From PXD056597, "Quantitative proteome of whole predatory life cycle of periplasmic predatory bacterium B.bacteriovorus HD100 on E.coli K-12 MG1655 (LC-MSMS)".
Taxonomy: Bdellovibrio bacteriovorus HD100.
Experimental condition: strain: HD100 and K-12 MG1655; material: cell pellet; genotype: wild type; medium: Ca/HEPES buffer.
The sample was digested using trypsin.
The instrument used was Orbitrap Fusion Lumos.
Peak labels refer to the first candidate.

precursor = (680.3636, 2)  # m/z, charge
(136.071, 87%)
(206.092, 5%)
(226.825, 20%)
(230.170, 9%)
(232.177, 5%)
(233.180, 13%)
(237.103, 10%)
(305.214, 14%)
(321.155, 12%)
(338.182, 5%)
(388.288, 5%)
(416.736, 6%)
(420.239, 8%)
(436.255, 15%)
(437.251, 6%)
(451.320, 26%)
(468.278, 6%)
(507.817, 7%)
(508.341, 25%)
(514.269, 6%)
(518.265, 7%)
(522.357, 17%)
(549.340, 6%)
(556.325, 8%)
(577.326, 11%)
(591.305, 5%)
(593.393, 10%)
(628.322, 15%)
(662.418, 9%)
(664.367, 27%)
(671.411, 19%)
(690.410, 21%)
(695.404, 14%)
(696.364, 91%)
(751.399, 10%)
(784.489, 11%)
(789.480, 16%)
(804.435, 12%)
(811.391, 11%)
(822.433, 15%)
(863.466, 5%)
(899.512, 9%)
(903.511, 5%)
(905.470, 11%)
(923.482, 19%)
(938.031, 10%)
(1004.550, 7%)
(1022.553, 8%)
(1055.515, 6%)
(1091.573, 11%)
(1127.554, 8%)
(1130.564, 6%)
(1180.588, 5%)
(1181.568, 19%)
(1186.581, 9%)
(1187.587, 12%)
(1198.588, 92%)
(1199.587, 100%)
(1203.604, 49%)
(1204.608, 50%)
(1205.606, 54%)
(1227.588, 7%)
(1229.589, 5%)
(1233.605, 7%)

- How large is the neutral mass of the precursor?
  Computed: 1358.713 Da. Method: (m/z − 1.00728) × 2.

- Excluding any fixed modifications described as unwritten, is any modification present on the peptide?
  Yes. Present: a TMTpro tag on the N-terminus.

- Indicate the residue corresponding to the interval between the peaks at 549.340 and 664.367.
  The observed gap, 115.027, agrees with the residue mass of aspartate (D), 115.027.

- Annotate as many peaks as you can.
  338.182 y2
437.251 y3
696.364 y6
811.391 y7
436.255 b1
549.340 b2
664.367 b3
751.399 b4
822.433 b5
923.482 b6
1022.553 b7
321.155 y2-NH3
905.470 b6-H2O
1004.550 b7-H2O
305.214 intact tag

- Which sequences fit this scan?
  [TMTpro]-MLDSATVYR
ID confidence: very strong

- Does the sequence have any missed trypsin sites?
  None were missed.